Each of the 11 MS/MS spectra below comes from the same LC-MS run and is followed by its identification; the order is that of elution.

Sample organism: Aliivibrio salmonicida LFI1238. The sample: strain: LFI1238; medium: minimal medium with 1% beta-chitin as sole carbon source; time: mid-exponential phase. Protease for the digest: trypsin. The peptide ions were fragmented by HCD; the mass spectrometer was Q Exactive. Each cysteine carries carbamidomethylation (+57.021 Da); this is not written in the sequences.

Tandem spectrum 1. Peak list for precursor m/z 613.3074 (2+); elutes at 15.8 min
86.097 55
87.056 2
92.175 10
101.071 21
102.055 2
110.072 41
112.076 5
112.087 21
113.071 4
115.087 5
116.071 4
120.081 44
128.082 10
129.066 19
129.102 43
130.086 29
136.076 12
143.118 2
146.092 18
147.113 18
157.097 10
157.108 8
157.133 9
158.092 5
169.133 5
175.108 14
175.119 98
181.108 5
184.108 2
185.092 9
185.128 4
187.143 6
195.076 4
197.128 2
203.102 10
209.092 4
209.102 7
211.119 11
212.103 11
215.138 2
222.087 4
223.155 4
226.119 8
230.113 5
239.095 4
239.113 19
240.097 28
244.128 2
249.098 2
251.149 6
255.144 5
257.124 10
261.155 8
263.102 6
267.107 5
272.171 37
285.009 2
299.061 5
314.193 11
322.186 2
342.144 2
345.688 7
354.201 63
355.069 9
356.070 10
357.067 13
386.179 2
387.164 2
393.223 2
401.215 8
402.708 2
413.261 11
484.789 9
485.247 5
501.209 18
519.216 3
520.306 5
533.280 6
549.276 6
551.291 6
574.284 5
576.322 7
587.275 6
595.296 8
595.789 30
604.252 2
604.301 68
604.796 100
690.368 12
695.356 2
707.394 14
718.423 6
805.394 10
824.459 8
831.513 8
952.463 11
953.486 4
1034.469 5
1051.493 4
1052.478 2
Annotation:
175.119: y1 +R
707.394: y5
354.201: y5++
485.247: y7++ +FD
549.276: y8++ +Q
257.124: b2 +QQ
519.216: b4 +FD
1051.493: b8
157.108: y1-H2O
158.092: y1-NH3
314.193: y2-NH3
413.261: y3-NH3
576.322: y4-NH3
690.368: y5-NH3
345.688: y5-NH3++
805.394: y6-NH3
402.708: y6-H2O++
952.463: y7-NH3
239.113: b2-H2O
240.097: b2-NH3
386.179: b3-H2O
387.164: b3-NH3
501.209: b4-H2O
1034.469: b8-NH3
101.071: a1
604.301: precursor-H2O++
604.796: precursor-NH3++
263.102: internal-FD
533.280: internal-NYVR
87.056: immonium N
112.087: immonium R-NH3
120.081: immonium F
136.076: immonium Y
First choice: QQFDNYVRR
Probability: 98%
Next best: none in contention
Calculated monoisotopic mass: 1224.6000 Da
Source protein: ADP-L-glycero-D-manno-heptose-6-epimerase (hldD, B6EPB6)
Species: Aliivibrio salmonicida

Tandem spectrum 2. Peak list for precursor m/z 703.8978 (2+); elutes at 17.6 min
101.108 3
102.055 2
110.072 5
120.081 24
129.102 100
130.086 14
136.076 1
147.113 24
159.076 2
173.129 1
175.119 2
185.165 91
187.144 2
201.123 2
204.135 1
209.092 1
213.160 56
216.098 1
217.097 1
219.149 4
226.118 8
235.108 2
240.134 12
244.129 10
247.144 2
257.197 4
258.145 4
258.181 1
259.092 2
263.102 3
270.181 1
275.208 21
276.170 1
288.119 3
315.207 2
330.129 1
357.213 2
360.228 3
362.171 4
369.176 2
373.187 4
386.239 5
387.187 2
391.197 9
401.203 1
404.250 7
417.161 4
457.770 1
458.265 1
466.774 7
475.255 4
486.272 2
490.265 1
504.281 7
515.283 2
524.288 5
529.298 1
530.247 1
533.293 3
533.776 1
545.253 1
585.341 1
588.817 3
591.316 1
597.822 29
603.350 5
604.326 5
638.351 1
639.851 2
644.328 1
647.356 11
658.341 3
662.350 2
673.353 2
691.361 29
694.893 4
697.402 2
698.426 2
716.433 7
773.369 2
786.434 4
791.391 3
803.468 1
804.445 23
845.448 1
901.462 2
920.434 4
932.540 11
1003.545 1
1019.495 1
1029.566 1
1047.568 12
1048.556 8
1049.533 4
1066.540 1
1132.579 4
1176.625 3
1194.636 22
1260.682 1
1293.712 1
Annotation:
147.113: y1 +K
275.208: y2 +K
404.250: y3 +E
533.293: y4 +E
604.326: y5 +A
691.361: y6 +S
804.445: y7 +I
932.540: y8 +K
466.774: y8++
1047.568: y9 +D
524.288: y9++
1194.636: y10 +F
597.822: y10++
1293.712: y11 +V
647.356: y11++
213.160: b2 +IV
360.228: b3 +F
475.255: b4 +D
603.350: b5 +K
716.433: b6 +I
803.468: b7 +S
1003.545: b9 +AE
1132.579: b10 +E
1260.682: b11 +K
129.102: y1-H2O
130.086: y1-NH3
257.197: y2-H2O
258.181: y2-NH3
386.239: y3-H2O
515.283: y4-H2O
673.353: y6-H2O
457.770: y8-H2O++
458.265: y8-NH3++
1029.566: y9-H2O
1176.625: y10-H2O
588.817: y10-H2O++
638.351: y11-H2O++
585.341: b5-H2O
698.426: b6-H2O
786.434: b7-NH3
185.165: a2
694.893: precursor-H2O++
159.076: internal-SA
173.129: internal-IS-CO
201.123: internal-IS
219.149: internal-VF-CO
235.108: internal-FD-CO
240.134: internal-EK-H2O
244.129: internal-DK
247.144: internal-VF
258.145: internal-EK
259.092: internal-EE
263.102: internal-FD
288.119: internal-SAE
330.129: internal-AEE
357.213: internal-DKI
362.171: internal-VFD
369.176: internal-EEK-H2O
387.187: internal-EEK
391.197: internal-FDK
401.203: internal-ISAE
417.161: internal-SAEE
490.265: internal-VFDK
504.281: internal-FDKI
101.108: immonium K
102.055: immonium E
120.081: immonium F
First choice: IVFDKISAEEKK
Probability: 99%
Next best: none in contention
Calculated monoisotopic mass: 1405.7817 Da
Source protein: Methyl-accepting chemotaxis protein (VSAL_II0170, B6EQF2)
Species: Aliivibrio salmonicida

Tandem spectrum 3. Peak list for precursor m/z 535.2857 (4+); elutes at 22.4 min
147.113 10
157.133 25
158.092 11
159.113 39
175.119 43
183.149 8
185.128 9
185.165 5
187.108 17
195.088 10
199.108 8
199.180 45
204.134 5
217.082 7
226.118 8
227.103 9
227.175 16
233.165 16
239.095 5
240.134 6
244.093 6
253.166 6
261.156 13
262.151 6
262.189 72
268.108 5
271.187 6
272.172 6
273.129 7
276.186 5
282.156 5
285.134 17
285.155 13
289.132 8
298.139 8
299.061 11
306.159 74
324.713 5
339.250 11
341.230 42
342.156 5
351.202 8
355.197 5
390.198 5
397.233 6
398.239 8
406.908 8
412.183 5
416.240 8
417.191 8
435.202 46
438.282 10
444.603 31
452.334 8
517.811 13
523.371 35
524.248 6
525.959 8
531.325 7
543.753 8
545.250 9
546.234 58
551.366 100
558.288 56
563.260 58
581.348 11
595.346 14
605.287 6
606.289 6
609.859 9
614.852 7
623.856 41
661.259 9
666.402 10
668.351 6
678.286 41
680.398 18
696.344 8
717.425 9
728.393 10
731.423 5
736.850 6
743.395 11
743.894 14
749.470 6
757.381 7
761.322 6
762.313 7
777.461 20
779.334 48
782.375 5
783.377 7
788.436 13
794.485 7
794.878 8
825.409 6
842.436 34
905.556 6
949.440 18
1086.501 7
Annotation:
175.119: y1 +R
306.159: y2 +M
435.202: y3 +E
563.260: y4 +Q
678.286: y5 +D
779.334: y6 +T
949.440: y8 +GL
1086.501: y9 +H
543.753: y9++
185.128: b2 +AL
341.230: b3 +R
438.282: b4 +P
551.366: b5 +L
276.186: b5++
324.713: b6++ +P
777.461: b7 +E
905.556: b8 +K
595.346: b10++ +FH
397.233: b10+++
623.856: b11++ +G
416.240: b11+++
680.398: b12++ +L
788.436: b14++ +TD
525.959: b14+++
158.092: y1-NH3
289.132: y2-NH3
417.191: y3-H2O
545.250: y4-H2O
546.234: y4-NH3
273.129: y4-H2O++
661.259: y5-NH3
761.322: y6-H2O
762.313: y6-NH3
736.850: y12-H2O++
517.811: b9-H2O++
614.852: b11-H2O++
157.133: a2
523.371: a5
749.470: a7
195.088: internal-HG
199.108: internal-PE-CO
217.082: internal-TD
227.103: internal-PE
244.093: internal-DQ
285.134: internal-FH
342.156: internal-FHG
355.197: internal-PEK
696.344: internal-PEKFHG
First choice: ALRPLPEKFHGLTDQEMR
Probability: 99%
Next best: none in contention
Calculated monoisotopic mass: 2137.1102 Da
Source protein: Lysine--tRNA ligase (lysS, B6EMX2)
Species: Aliivibrio salmonicida

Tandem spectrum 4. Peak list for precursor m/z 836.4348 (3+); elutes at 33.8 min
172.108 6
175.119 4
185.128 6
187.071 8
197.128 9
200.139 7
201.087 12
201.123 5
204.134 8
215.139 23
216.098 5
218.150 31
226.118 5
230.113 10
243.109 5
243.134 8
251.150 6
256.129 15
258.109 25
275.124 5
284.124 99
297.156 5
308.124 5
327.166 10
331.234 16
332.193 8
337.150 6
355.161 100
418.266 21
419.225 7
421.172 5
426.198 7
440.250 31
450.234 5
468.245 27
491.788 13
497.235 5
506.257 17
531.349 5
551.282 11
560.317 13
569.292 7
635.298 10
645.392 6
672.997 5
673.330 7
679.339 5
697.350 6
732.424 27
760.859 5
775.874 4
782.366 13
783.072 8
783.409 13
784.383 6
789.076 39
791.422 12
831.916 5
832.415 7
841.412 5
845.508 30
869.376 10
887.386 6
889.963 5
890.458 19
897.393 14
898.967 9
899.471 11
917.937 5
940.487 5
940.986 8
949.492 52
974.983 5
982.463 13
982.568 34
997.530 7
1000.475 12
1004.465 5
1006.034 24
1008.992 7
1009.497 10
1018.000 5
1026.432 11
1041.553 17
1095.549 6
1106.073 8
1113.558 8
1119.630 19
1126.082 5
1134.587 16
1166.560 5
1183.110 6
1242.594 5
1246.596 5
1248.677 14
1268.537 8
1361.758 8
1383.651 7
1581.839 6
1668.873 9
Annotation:
218.150: y2 +AK
331.234: y3 +L
418.266: y4 +S
531.349: y5 +L
645.392: y6 +N
732.424: y7 +S
845.508: y8 +L
982.568: y9 +H
491.788: y9++
1119.630: y10 +H
560.317: y10++
1248.677: y11 +E
1361.758: y12 +I
1581.839: y14 +GY
791.422: y14++
1668.873: y15 +S
898.967: y16++ +Q
949.492: y17++ +T
1006.034: y18++ +L
1041.553: y19++ +A
1106.073: y20++ +E
1134.587: y21++ +G
1183.110: y22++ +P
789.076: y22+++
297.156: b4
426.198: b5 +E
497.235: b6 +A
200.139: y2-H2O
201.123: y2-NH3
889.963: y16-H2O++
890.458: y16-NH3++
940.487: y17-H2O++
940.986: y17-NH3++
997.530: y18-NH3++
1242.594: b13-NH3
226.118: internal-APG
258.109: internal-GEA
284.124: internal-PGE
308.124: internal-SGY
355.161: internal-APGE
468.245: internal-PGEAL
569.292: internal-PGEALT
899.471: y16++ iso1
First choice: AAPGEALTQSGYIEHHLSNLSLAK
Probability: 99%
Next best: none in contention
Calculated monoisotopic mass: 2506.2816 Da
Source protein: ATP synthase subunit a (atpB, B6EHU3)
Species: Aliivibrio salmonicida

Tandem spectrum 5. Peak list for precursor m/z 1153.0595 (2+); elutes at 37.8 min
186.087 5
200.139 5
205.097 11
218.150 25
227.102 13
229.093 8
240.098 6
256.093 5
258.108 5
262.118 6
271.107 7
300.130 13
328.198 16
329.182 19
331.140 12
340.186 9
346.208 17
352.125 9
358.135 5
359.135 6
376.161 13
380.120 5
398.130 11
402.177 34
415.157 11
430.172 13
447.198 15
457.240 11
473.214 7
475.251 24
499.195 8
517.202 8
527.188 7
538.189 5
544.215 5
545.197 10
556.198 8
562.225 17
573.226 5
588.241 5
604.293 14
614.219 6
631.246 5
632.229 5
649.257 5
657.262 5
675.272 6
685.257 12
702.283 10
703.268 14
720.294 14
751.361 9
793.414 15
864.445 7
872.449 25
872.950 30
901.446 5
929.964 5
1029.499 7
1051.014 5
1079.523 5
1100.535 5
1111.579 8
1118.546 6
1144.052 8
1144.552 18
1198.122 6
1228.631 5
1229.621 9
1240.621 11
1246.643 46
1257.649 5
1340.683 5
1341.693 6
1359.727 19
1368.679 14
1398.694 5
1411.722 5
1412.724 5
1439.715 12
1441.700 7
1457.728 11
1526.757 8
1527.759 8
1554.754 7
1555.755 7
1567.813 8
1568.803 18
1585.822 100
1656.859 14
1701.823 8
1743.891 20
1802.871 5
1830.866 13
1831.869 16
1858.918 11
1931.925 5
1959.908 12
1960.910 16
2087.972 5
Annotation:
218.150: y2 +AK
346.208: y3 +Q
475.251: y4 +E
604.293: y5 +E
751.361: y6 +F
864.445: y7 +L
1246.643: y10 +PRE
1359.727: y11 +L
1585.822: y13 +PE
793.414: y13++
1656.859: y14 +A
1743.891: y15 +S
872.449: y15++
1858.918: y16 +D
929.964: y16++
1051.014: y19++ +GNA
1079.523: y20++ +G
205.097: b2 +FG
262.118: b3 +G
376.161: b4 +N
447.198: b5 +A
562.225: b6 +D
649.257: b7 +S
720.294: b8 +A
1554.754: b15
1701.823: b16 +F
1830.866: b17 +E
1959.908: b18 +E
2087.972: b19 +Q
200.139: y2-H2O
328.198: y3-H2O
329.182: y3-NH3
457.240: y4-H2O
1228.631: y10-H2O
1229.621: y10-NH3
1567.813: y13-H2O
1568.803: y13-NH3
359.135: b4-NH3
430.172: b5-NH3
544.215: b6-H2O
545.197: b6-NH3
631.246: b7-H2O
632.229: b7-NH3
702.283: b8-H2O
703.268: b8-NH3
1526.757: a15
1802.871: a17
1144.052: precursor-H2O++
1144.552: precursor-NH3++
186.087: internal-NA
227.102: internal-PE
229.093: internal-GGN
240.098: internal-EQ-H2O
258.108: internal-EQ
300.130: internal-GGNA
340.186: internal-PEL
358.135: internal-GNAD
872.950: y15++ iso1
1527.759: a15 iso1
1555.755: b15 iso1
1831.869: b17 iso1
1960.910: b18 iso1
First choice: FGGNADSAPELPRELFEEQAK
Probability: 99%
Next best: none in contention
Calculated monoisotopic mass: 2304.1022 Da
Source protein: Trigger factor (tig, B6EHK2)
Species: Aliivibrio salmonicida

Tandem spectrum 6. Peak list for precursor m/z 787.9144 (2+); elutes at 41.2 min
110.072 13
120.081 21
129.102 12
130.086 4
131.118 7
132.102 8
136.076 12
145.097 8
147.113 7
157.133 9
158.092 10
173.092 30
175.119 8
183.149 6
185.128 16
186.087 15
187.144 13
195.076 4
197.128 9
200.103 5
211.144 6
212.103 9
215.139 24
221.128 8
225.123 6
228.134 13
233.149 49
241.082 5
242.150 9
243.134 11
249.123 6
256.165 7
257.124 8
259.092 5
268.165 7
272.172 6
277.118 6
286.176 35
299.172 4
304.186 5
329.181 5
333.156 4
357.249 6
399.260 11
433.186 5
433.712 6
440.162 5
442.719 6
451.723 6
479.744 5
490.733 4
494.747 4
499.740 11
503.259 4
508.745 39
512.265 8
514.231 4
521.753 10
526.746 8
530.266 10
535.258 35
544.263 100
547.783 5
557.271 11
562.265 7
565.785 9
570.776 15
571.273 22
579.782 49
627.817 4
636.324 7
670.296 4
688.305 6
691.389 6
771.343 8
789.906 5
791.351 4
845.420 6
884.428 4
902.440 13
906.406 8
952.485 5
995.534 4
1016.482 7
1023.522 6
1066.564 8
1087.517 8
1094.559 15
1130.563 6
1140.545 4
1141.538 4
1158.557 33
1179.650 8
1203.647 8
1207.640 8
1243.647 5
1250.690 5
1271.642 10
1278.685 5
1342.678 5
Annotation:
132.102: y1 +L
233.149: y2 +T
304.186: y3 +A
433.186: b3 +EM[+15.9949]R
688.305: b6 +PSA
902.440: b8 +TL
451.723: b8++
1016.482: b9 +N
508.745: b9++
1087.517: b10 +A
544.263: b10++
1158.557: b11 +A
579.782: b11++
1271.642: b12 +L
636.324: b12++
1342.678: b13 +A
215.139: y2-H2O
286.176: y3-H2O
399.260: y4-H2O
670.296: b6-H2O
771.343: b7-H2O
884.428: b8-H2O
442.719: b8-H2O++
952.485: b9-CH4SO
499.740: b9-H2O++
1023.522: b10-CH4SO
535.258: b10-H2O++
1094.559: b11-CH4SO
1140.545: b11-H2O
1141.538: b11-NH3
570.776: b11-H2O++
571.273: b11-NH3++
1207.640: b12-CH4SO
627.817: b12-NH3++
1278.685: b13-CH4SO
1130.563: a11
1243.647: a12
145.097: internal-AT-CO
157.133: internal-AL-CO
158.092: internal-NA-CO
173.092: internal-AT
185.128: internal-AL
186.087: internal-NA
228.134: internal-LN
256.165: internal-AAL
257.124: internal-NAA
299.172: internal-LNA
329.181: internal-TLN
First choice: EM[+15.9949]RPSATLNAALATL
Probability: 99%
Next best: none in contention
Calculated monoisotopic mass: 1573.8134 Da
Source protein: Isocitrate dehydrogenase [NADP] (icd, B6EIM0)
Species: Aliivibrio salmonicida

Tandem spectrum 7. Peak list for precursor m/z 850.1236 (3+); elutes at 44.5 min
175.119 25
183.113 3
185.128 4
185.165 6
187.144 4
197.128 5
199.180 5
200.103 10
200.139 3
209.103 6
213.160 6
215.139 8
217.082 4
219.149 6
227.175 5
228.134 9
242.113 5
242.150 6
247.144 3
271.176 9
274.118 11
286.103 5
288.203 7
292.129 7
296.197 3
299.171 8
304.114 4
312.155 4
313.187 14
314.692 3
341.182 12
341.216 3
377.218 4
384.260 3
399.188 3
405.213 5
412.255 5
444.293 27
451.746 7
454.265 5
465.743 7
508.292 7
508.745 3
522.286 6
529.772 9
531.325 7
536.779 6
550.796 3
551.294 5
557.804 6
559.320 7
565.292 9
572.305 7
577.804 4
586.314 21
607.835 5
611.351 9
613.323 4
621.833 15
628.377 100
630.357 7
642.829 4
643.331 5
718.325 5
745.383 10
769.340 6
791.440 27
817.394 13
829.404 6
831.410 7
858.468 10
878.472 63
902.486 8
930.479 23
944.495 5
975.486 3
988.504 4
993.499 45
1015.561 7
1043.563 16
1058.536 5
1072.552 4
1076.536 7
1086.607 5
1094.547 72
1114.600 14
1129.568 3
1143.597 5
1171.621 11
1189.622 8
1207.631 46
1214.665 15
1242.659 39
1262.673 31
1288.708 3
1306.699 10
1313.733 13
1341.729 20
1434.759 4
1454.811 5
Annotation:
175.119: y1 +R
288.203: y2 +I
444.293: y4 +GV
531.325: y5 +S
628.377: y6 +P
314.692: y6++
791.440: y7 +Y
878.472: y8 +S
993.499: y9 +D
1094.547: y10 +T
1207.631: y11 +L
1306.699: y12 +V
1434.759: y14 +GA
247.144: b2 +VF
817.394: b7
930.479: b8 +L
465.743: b8++
1043.563: b9 +L
522.286: b9++
1114.600: b10 +A
557.804: b10++
1171.621: b11 +G
586.314: b11++
1242.659: b12 +A
621.833: b12++
1341.729: b13 +V
1454.811: b14 +L
271.176: y2-NH3
611.351: y6-NH3
975.486: y9-H2O
1076.536: y10-H2O
1189.622: y11-H2O
577.804: b11-NH3++
613.323: b12-NH3++
219.149: a2
902.486: a8
1015.561: a9
1086.607: a10
1214.665: a12
1313.733: a13
185.128: internal-LA
185.165: internal-VL-CO
187.144: internal-LT-CO
197.128: internal-LT-H2O
199.180: internal-LL-CO
200.103: internal-AGA
213.160: internal-VL
215.139: internal-LT
217.082: internal-TD
227.175: internal-LL
228.134: internal-GAV
242.113: internal-PSG
242.150: internal-QL
286.103: internal-TDS-H2O
299.171: internal-GQL
304.114: internal-TDS
313.187: internal-LAGA
341.182: internal-PSGV
341.216: internal-GAVL
412.255: internal-GQLL
454.265: internal-PSGVI
First choice: VFNDRGQLLAGAVLTDSYPSGVIR
Probability: 99%
Next best: none in contention
Calculated monoisotopic mass: 2547.3445 Da
Source protein: Trimethylamine-N-oxide reductase (torA, B6ES41)
Species: Aliivibrio salmonicida

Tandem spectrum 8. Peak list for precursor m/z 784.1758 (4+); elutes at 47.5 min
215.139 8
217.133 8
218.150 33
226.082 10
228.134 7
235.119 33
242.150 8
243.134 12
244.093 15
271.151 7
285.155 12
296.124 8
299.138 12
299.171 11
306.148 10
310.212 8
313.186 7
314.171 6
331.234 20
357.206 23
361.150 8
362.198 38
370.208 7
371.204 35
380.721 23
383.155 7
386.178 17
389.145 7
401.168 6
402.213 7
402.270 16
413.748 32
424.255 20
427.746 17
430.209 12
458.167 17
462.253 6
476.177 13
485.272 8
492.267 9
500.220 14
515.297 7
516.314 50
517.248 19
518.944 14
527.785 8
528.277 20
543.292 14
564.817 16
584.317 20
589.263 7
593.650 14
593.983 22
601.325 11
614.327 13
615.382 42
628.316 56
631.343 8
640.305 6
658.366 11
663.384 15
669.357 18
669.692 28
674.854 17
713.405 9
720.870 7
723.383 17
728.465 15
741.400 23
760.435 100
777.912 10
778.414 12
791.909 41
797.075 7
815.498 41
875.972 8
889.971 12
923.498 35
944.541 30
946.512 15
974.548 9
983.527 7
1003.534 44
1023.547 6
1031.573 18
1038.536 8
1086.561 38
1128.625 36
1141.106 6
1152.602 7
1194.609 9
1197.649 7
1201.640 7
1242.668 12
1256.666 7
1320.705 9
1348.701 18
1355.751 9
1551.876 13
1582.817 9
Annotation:
218.150: y2 +AK
331.234: y3 +I
402.270: y4 +A
516.314: y5 +N
615.382: y6 +V
728.465: y7 +L
815.498: y8 +S
944.541: y9 +E
1031.573: y10 +S
1128.625: y11 +P
564.817: y11++
1242.668: y12 +N
1355.751: y13 +L
1551.876: y15 +PV
271.151: b2 +NR
386.178: b3 +D
500.220: b4 +N
628.316: b5 +K
741.400: b6 +I
371.204: b6++
427.746: b7++ +I
983.527: b8 +E
492.267: b8++
527.785: b9++ +A
1201.640: b10 +F
601.325: b10++
1348.701: b11 +F
674.854: b11++
723.383: b12++ +P
1582.817: b13 +H
791.909: b13++
528.277: b13+++
889.971: b15++ +PV
593.650: b15+++
946.512: b16++ +L
631.343: b16+++
1003.534: b17++ +N
669.357: b17+++
306.148: b5-NH3++
362.198: b6-H2O++
1086.561: b19-H2O++
1194.609: b21-H2O++
713.405: a6
1320.705: a11
215.139: internal-IE-CO
228.134: internal-LN
235.119: internal-PH
243.134: internal-IE
285.155: internal-VNA
299.171: internal-NAI
310.212: internal-PVL
314.171: internal-IEA
370.208: internal-NAIA
401.168: internal-PSES
424.255: internal-PVLN
658.366: internal-PHPVLN
593.983: b15+++ iso1
669.692: b17+++ iso1
First choice: NRDNKIIEAFFPHPVLNPSESLVNAIAK
Probability: 99%
Next best: none in contention
Calculated monoisotopic mass: 3132.6720 Da
Source protein: 2,3,4,5-tetrahydropyridine-2,6-dicarboxylate N-succinyltransferase (dapD, B6EGE4)
Species: Aliivibrio salmonicida

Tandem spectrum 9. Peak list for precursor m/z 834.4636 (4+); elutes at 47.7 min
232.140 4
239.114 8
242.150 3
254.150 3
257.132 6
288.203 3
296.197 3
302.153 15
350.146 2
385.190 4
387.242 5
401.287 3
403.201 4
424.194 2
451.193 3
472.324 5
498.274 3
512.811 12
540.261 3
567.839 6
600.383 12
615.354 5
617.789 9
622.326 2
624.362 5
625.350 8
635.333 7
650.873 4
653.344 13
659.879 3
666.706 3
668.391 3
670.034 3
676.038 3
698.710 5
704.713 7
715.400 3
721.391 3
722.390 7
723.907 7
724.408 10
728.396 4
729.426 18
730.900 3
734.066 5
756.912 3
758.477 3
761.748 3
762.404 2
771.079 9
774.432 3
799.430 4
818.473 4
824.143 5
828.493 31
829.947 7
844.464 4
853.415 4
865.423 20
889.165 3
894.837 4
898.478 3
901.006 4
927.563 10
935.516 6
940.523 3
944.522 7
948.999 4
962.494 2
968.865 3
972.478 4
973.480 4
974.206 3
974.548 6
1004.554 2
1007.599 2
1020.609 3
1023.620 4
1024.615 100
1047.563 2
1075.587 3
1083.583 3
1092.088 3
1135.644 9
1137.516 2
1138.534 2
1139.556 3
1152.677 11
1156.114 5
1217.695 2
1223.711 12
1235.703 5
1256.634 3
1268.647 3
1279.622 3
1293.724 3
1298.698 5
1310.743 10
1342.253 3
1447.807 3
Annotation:
288.203: y2 +IR
401.287: y3 +L
472.324: y4 +A
600.383: y5 +Q
729.426: y6 +E
828.493: y7 +V
927.563: y8 +V
1024.615: y9 +P
512.811: y9++
1152.677: y10 +Q
1223.711: y11 +A
1310.743: y12 +S
1447.807: y13 +H
724.408: y13++
1235.703: y22++
824.143: y22+++
894.837: y24+++ +PD
940.523: y25+++ +H
974.206: y26+++ +T
302.153: b3 +LGM
653.344: b6 +ITH
865.423: b8 +PD
844.464: b15++
901.006: b16++ +L
944.522: b17++ +S
704.713: b19+++ +HS
1092.088: b20++ +A
728.396: b20+++
1156.114: b21++ +Q
771.079: b21+++
1135.644: y10-NH3
567.839: y10-H2O++
1293.724: y12-NH3
715.400: y13-H2O++
498.274: b5-H2O
635.333: b6-H2O
935.516: b17-H2O++
1047.563: b19-H2O++
625.350: a6
239.114: internal-TH
296.197: internal-PVV
350.146: internal-HPD
403.201: internal-GMIT
424.194: internal-HSAQ
451.193: internal-THPD
974.548: y26+++ iso1
First choice: LGMITHPDIRLPLTELSHSAQPVVEQALIR
Probability: 99%
Next best: none in contention
Calculated monoisotopic mass: 3333.8231 Da
Source protein: 4-hydroxy-tetrahydrodipicolinate synthase (dapA, B6EJT2)
Species: Aliivibrio salmonicida

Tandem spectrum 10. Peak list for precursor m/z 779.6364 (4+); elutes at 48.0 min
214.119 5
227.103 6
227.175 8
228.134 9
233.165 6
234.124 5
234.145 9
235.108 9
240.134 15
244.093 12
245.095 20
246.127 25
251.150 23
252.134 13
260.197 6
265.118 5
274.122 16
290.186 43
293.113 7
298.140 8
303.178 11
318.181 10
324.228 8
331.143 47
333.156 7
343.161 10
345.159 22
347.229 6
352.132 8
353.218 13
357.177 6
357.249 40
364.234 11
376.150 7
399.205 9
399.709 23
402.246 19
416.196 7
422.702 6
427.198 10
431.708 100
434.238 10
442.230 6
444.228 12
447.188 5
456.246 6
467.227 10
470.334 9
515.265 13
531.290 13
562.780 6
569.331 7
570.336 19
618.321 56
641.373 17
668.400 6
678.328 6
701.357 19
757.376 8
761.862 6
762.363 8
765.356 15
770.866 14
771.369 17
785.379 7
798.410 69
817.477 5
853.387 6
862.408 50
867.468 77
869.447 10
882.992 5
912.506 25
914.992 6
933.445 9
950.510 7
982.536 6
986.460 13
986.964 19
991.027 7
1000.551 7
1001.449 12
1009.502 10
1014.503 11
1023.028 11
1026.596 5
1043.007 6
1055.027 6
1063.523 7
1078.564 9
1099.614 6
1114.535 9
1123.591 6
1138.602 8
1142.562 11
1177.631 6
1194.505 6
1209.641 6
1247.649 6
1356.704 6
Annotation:
303.178: y3 +AGR
402.246: y4 +V
531.290: y5 +E
618.321: y6 +S
765.356: y7 +M[+15.9949]
862.408: y8 +P
431.708: y8++
933.445: y9 +A
467.227: y9++
1055.027: y19++
331.143: b3 +AVC
444.228: b4 +I
515.265: b5 +A
678.328: b6 +Y
701.357: y7-CH4SO
798.410: y8-CH4SO
399.709: y8-CH4SO++
422.702: y8-H2O++
869.447: y9-CH4SO
982.536: y10-CH4SO
1023.028: y19-CH4SO++
228.134: internal-VAG
324.228: internal-LPL
345.159: internal-CIA
357.177: internal-EVAG
First choice: AVCIAYETVTDYM[+15.9949]GRLPLLAPM[+15.9949]SEVAGR
Probability: 90%
Next best: none in contention
Calculated monoisotopic mass: 3114.5188 Da
Source protein: Alanine dehydrogenase (aladh, B6ENN0)
Species: Aliivibrio salmonicida

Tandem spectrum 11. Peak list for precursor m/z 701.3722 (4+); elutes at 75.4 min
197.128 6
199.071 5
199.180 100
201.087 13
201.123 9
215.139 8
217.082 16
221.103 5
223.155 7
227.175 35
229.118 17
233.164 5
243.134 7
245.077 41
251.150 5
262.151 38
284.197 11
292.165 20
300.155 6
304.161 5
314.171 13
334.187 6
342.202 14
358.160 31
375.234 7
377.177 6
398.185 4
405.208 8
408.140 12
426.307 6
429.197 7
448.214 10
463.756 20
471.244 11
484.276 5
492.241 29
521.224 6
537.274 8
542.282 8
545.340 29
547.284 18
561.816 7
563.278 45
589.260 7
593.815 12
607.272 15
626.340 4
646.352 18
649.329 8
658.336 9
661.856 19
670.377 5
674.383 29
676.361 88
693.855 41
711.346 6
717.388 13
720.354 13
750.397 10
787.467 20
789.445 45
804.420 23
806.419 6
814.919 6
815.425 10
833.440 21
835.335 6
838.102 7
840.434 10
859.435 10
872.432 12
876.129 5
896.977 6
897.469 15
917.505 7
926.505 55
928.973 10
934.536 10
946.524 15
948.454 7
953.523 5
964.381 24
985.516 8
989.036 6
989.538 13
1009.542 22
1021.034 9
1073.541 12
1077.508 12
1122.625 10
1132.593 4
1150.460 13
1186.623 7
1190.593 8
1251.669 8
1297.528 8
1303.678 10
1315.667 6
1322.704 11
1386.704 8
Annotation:
304.161: y2 +ER
405.208: y3 +T
492.241: y4 +S
563.278: y5 +A
676.361: y6 +L
789.445: y7 +I
926.505: y8 +H
463.756: y8++
1073.541: y9 +M[+15.9949]
537.274: y9++
1186.623: y10 +L
593.815: y10++
1315.667: y11 +E
658.336: y11++
1386.704: y12 +A
693.855: y12++
750.397: y13++ +I
814.919: y14++ +E
872.432: y15++ +D
928.973: y16++ +L
985.516: y17++ +L
1021.034: y18++ +A
859.435: y22+++
227.175: b2 +IL
342.202: b3 +D
471.244: b4 +E
833.440: b7 +YKA
946.524: b8 +L
1303.678: b11 +LDE
1009.542: y9-CH4SO
1122.625: y10-CH4SO
561.816: y10-CH4SO++
1251.669: y11-CH4SO
626.340: y11-CH4SO++
649.329: y11-H2O++
1322.704: y12-CH4SO
661.856: y12-CH4SO++
840.434: y15-CH4SO++
896.977: y16-CH4SO++
953.523: y17-CH4SO++
989.036: y18-CH4SO++
815.425: b7-H2O
199.180: a2
201.087: internal-AE
201.123: internal-LD-CO
215.139: internal-EI-CO
217.082: internal-DE-CO
223.155: internal-HI-CO
229.118: internal-LD
243.134: internal-EI
245.077: internal-DE
251.150: internal-HI
292.165: internal-YK
314.171: internal-EIA
358.160: internal-LDE
398.185: internal-LM[+15.9949]H
408.140: internal-DEY
426.307: internal-KALL
429.197: internal-DEIA
521.224: internal-LDEY
989.538: y18-CH4SO++ iso1
First choice: ILDEYKALLDEIAELM[+15.9949]HILASTER
Probability: 99%
Next best: none in contention
Calculated monoisotopic mass: 2801.4521 Da
Source protein: DNA gyrase subunit A (gyrA, B6EN41)
Species: Aliivibrio salmonicida
Likely interfering peptide: AIVAEVNEAASGALSAVVADSR [z=3] - y2 262.151, b3 284.197, y3 377.177, y4 448.214, b5 484.276, y5 547.284, y6 646.352, y7 717.388, y8 804.420, b9 897.469, y9 917.505, y12 1132.593